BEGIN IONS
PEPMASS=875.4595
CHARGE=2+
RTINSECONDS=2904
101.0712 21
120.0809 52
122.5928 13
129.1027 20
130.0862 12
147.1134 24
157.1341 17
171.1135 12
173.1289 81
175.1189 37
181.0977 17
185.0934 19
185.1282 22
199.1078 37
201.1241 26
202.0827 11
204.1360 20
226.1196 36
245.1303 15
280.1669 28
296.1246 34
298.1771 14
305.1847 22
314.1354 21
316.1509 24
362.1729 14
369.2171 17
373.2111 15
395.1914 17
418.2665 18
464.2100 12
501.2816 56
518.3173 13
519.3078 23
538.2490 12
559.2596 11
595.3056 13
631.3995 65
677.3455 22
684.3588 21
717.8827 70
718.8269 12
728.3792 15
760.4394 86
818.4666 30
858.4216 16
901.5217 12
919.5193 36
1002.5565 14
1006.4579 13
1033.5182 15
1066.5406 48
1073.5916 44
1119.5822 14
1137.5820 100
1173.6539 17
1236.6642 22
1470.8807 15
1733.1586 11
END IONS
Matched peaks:
147.11 → y1
204.14 → y2
305.18 → y3
418.27 → y4
519.31 → y5
818.47 → y8
919.52 → y9
1066.54 → y10
1137.58 → y11
1236.66 → y12
717.88 → y14++
201.12 → b2
316.15 → b3
684.36 → b7
129.10 → y1-H2O
130.09 → y1-NH3
1002.56 → y10-CH4SO
1073.59 → y11-CH4SO
1119.58 → y11-H2O
395.19 → b4-H2O
595.31 → b6-H2O
173.13 → a2
171.11 → int. VA
181.10 → int. PT-H2O
199.11 → int. PT
280.17 → int. PTV-H2O
296.12 → int. DPT-H2O
298.18 → int. PTV
314.14 → int. DPT
369.22 → int. PTVA
373.21 → int. TLTG
ID: SIDPTVAM[Oxidation]TGELTLTGK (prob. 0.90)
Mods: oxidation on M8 | Chemical formula: C74H128N18O28S | Monoisotopic mass: 1748.8866 Da | Bonds covered: 12 of 16 | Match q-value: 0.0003 | From protein: Lon protease homolog, mitochondrial (PIM1, P36775) | Protein positions: 1032-1048 | Protein's organism: Saccharomyces cerevisiae | Measured neutral mass: 1748.904 Da | Stretches of unproven order: S1-I2, P4-T5, G10-L12

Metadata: The sample was taken from Saccharomyces cerevisiae. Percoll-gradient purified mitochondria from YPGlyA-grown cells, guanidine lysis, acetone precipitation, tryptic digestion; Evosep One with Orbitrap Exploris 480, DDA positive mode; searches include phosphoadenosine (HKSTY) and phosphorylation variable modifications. Experimental condition: material: mitochondria; genotype: wild type; method: Orbitrap Exploris 480, DDA positive mode. Digestion was done with trypsin. Fragmentation mode: HCD.